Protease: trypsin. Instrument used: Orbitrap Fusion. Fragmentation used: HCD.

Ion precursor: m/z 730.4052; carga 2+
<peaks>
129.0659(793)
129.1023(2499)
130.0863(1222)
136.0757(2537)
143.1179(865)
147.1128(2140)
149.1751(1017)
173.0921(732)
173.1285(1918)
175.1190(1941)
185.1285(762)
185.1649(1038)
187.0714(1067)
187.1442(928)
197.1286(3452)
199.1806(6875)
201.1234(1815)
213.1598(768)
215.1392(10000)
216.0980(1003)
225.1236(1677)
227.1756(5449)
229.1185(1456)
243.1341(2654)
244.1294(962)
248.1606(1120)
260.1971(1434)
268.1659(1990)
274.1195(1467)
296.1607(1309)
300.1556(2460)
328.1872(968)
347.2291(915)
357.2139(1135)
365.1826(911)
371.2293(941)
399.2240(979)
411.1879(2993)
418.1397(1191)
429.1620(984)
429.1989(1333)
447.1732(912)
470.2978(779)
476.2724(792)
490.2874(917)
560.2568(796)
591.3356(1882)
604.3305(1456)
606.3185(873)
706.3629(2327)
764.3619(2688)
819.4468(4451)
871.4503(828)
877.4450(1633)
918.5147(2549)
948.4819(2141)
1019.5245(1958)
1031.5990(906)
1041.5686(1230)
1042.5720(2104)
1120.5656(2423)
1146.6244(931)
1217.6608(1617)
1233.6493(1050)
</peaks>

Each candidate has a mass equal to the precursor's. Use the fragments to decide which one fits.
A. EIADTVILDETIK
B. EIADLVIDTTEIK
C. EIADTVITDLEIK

B; EIADLVIDTTEIK.

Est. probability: 90%
Fragment assignments: 147.1128 y1 +K | 260.1971 y2 +I | 490.2874 y4 +TE | 591.3356 y5 +T | 706.3629 y6 +D | 819.4468 y7 +I | 918.5147 y8 +V | 1031.5990 y9 +L | 1146.6244 y10 +D | 1217.6608 y11 +A | 243.1341 b2 +EI | 429.1989 b4 +AD | 129.1023 y1-H2O | 130.0863 y1-NH3 | 371.2293 y3-H2O | 225.1236 b2-H2O | 296.1607 b3-H2O | 411.1879 b4-H2O | 215.1392 a2 | 300.1556 IAD internal | 328.1872 DLV internal | 399.2240 ADLV internal | 447.1732 DTTE internal